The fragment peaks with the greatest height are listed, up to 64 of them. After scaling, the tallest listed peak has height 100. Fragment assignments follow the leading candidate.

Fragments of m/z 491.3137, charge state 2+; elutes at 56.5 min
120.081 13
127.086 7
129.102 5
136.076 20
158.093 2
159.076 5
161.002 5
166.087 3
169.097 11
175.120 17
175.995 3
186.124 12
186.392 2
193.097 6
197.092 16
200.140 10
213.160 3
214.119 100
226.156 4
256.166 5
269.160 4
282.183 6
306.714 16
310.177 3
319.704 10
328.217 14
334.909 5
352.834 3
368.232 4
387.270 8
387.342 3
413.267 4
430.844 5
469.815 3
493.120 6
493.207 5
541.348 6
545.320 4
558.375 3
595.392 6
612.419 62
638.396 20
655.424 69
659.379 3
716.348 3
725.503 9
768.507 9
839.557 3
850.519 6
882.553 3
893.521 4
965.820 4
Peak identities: {"y1-NH3": 158.093, "y1": 175.120, "a2": 186.124, "b2-NH3": 197.092, "internal VL": 213.160, "b2": 214.119, "internal PK[Carbamyl]": 269.160, "b3-NH3": 310.177, "y5-NH3++": 319.704, "y5++": 328.217, "internal PK[Carbamyl]V": 368.232, "y3": 387.270, "y4-NH3": 541.348, "y4": 558.375, "y5-NH3": 638.396, "y5": 655.424, "y6": 768.507, "y7": 882.553}
Hits:
#1 VNIPK[Carbamyl]VLR (90%)
Modified residues: carbamylation on K5; Molecular formula: C44H80N14O11; Precursor mass error: -0.3 ppm; Share of listed intensity explained: 54%; Neutral mass: 980.613 Da; Residues the ladder does not order: V6-L7

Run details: Digestion: trypsin.